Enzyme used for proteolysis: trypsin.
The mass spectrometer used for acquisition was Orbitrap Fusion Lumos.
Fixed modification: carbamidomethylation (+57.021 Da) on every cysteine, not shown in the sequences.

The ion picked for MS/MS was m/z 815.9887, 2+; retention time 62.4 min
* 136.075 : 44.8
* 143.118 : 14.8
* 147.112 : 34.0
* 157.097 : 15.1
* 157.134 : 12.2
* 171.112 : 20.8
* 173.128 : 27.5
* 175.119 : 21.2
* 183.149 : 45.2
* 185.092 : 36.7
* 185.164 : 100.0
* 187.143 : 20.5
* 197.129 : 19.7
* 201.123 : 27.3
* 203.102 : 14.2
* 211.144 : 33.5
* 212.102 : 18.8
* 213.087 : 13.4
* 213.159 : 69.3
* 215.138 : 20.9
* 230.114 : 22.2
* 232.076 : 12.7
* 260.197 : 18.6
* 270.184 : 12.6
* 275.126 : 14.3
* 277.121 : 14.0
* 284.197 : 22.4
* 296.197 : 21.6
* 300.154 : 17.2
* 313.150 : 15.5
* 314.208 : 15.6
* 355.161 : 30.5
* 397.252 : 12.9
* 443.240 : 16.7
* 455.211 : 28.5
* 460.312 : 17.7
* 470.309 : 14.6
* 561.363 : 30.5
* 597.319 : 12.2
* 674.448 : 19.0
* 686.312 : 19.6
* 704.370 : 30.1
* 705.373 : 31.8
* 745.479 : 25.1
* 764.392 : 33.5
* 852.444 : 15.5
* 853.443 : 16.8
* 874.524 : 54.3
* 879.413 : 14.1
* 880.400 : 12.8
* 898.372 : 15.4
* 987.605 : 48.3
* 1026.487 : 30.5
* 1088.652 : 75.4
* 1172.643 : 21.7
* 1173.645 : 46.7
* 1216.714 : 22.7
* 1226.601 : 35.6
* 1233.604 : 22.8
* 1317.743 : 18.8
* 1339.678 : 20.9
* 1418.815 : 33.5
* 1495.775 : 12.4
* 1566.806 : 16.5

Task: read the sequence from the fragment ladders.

Precursor at m/z 815.9887 and 2+, hence neutral mass 1629.963 Da.

Take water plus a proton (19.018) as the start and read the y series from the C-terminus:
y1 147.112: +128.094 = K
y2 260.197: +113.085 = L/I
y4 460.312: +200.115 = possibly L/I + S, or T + V
y5 561.363: +101.051 = T
y6 674.448: +113.085 = L/I
y7 745.479: +71.031 = A
y8 874.524: +129.045 = E
y9 987.605: +113.081 = L/I
y10 1088.652: +101.047 = T
y11 1216.714: +128.062 = Q
y12 1317.743: +101.029 = T
Last y ion to whole peptide (MH+): 313.23 = a gap, left open

b ladder from the N-terminus, baseline proton = 1.007:
b2 213.159: +212.152 = possibly L/I + V
b3 314.208: +101.049 = T

What the steps support is {212.152}TTQTLEALT{200.115}LK; they leave the rest open. Any L could be I.

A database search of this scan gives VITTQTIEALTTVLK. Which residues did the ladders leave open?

The gap of 212.152 is VI, calculated 212.152.
The gap of 200.115 is TV, calculated 200.116.
Whole peptide: calculated 1629.955 Da, measured 1629.963.

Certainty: secure
Interpreted peaks:
y1 +K: 147.112
y2 +L: 260.197
y4 +TV: 460.312
y5 +T: 561.363
y6 +L: 674.448
y7 +A: 745.479
y8 +E: 874.524
y9 +I: 987.605
y10 +T: 1088.652
y11 +Q: 1216.714
y12 +T: 1317.743
y13 +T: 1418.815
b2 +VI: 213.159
b3 +T: 314.208
b3-H2O: 296.197
a2: 185.164